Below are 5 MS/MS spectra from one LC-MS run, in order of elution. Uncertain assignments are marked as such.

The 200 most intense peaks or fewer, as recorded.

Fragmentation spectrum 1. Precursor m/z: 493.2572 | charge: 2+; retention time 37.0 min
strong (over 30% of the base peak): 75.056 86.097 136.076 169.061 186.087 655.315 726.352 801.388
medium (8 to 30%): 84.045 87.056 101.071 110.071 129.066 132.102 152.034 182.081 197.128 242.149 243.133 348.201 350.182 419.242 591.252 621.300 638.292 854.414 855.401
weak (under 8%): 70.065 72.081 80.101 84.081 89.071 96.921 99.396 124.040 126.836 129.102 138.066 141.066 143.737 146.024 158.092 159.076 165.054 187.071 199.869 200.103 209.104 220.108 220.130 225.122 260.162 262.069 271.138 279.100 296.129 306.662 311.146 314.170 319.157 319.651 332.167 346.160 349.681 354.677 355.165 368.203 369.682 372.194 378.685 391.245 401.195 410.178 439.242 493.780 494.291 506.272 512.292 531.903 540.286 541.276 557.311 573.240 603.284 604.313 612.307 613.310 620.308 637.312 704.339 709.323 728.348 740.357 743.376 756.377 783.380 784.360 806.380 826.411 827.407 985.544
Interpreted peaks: 132.102 = y1 +L | 260.162 = y2 +Q | 368.203 = b3 +NPR | 439.242 = b4 +A | 540.286 = b5 +T | 655.315 = b6 +D | 726.352 = b7 +A | 854.414 = b8 +Q | 242.149 = y2-H2O | 243.133 = y2-NH3 | 314.170 = y3-NH3 | 638.292 = b6-NH3 | 319.157 = b6-H2O^2 | 319.651 = b6-NH3^2 | 709.323 = b7-NH3 | 354.677 = b7-H2O^2 | 355.165 = b7-NH3^2 | 87.056 = a1 | 512.292 = a5 | 826.411 = a8 | 541.276 = internal PRATD | 612.307 = internal PRATDA | 70.065 = imm(P) | 84.045 = imm(Q-NH3) | 86.097 = imm(L/I) | 101.071 = imm(Q) | 613.310 = internal PRATDA iso1
Assignment: NPRATDAQL
P(correct): 0.95
Chemical formula: C40H68N14O15 | Error: +1.0 ppm | Taxon: Homo sapiens | Observed mass: 984.500 Da | Residues the ladder does not order: N1-R3

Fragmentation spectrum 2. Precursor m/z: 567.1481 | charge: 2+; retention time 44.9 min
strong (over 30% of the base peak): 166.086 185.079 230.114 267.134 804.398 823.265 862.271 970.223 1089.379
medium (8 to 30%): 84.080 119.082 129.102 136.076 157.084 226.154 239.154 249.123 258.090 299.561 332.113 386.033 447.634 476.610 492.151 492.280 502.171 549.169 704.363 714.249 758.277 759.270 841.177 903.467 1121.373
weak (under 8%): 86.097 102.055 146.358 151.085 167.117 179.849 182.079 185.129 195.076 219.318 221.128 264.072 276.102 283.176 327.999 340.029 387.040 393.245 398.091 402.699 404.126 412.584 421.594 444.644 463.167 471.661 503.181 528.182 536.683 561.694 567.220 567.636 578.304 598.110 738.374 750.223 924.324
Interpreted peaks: none
Assignment: unidentified
Observed mass: 1132.282 Da

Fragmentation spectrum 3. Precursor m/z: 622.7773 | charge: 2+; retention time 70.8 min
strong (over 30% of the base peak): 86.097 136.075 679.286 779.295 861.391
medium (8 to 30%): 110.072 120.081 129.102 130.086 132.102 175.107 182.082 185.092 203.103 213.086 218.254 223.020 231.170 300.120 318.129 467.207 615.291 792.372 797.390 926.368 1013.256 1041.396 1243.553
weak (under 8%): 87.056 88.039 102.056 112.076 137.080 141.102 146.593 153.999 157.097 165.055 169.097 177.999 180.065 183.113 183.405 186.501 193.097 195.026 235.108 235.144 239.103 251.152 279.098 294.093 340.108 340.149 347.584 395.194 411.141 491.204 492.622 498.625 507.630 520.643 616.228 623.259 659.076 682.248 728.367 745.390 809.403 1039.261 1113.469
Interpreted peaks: none
Assignment: no peptide assigned
Observed mass: 1243.540 Da

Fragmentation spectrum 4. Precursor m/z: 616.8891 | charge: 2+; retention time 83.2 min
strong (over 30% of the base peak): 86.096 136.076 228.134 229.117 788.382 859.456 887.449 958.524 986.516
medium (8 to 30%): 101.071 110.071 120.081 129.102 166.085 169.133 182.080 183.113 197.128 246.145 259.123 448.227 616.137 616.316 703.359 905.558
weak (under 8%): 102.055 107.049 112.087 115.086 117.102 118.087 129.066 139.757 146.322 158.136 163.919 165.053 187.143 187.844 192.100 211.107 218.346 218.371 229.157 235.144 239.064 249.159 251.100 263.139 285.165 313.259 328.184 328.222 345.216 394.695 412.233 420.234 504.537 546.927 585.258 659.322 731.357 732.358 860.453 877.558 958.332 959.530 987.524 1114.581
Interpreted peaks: none
Assignment: unknown
Observed mass: 1231.764 Da
Some peaks fit a peptide that may have been co-isolated: RQYPWGVVQV, 2+, precursor 616.33. Ions: 118.087 = y1 | 246.145 = y2 | 285.165 = b2 | 345.216 = y3 | 448.227 = b3 | 788.382 = b6 | 887.449 = b7 | 986.516 = b8 | 1114.581 = b9

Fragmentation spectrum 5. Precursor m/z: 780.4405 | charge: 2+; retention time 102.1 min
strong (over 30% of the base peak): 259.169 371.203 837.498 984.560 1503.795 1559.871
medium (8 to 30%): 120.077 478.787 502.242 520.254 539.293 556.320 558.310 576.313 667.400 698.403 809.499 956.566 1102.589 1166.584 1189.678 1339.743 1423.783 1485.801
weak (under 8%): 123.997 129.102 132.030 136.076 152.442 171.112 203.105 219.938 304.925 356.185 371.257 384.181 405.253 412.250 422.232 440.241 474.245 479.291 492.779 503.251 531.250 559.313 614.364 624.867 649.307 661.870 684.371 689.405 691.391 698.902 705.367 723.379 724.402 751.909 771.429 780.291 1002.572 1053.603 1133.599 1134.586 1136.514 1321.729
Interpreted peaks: none
Assignment: no confident match
Observed mass: 1558.866 Da

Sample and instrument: Source species: Homo sapiens. Sample details: extract: MHC class I immunoprecipitated peptides. Digestion enzyme: none used. The peptides were measured on orbitrap.